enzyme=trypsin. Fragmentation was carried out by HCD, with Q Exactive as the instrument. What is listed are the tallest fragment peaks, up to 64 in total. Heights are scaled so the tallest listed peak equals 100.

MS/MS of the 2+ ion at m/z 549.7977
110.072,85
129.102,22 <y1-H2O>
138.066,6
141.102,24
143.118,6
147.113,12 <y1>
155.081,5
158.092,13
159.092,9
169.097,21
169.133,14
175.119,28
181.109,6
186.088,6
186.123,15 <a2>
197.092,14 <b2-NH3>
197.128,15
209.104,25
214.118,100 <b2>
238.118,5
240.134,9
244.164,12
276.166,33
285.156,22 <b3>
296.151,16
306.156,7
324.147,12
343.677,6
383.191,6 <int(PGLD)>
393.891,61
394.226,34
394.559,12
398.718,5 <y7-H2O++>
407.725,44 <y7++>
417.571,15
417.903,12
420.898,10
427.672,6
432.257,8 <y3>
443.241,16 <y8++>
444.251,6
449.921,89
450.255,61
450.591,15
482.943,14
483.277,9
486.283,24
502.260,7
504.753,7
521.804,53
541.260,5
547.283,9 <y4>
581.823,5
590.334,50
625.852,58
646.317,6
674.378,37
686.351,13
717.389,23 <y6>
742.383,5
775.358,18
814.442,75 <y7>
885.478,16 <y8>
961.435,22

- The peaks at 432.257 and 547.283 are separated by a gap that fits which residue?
  The separation is 115.026, consistent with aspartate (D) at residue mass 115.027.

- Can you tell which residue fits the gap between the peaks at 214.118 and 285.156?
  gap=71.038; residue=alanine (A); residue mass=71.037

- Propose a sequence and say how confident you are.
  #1 VNAPGLDREK: high

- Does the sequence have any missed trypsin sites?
  1 found, after R8.

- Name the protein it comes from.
  Cadherin-1 (LOC106587268, A0A1S3PUT7), residues 332 to 341; the same sequence is also encoded elsewhere (other genes: 2).

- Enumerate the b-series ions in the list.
  b2 and b3.

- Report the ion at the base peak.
  The m/z 214.118 peak is b2, meaning the first 2 residues (VN), charge 1+.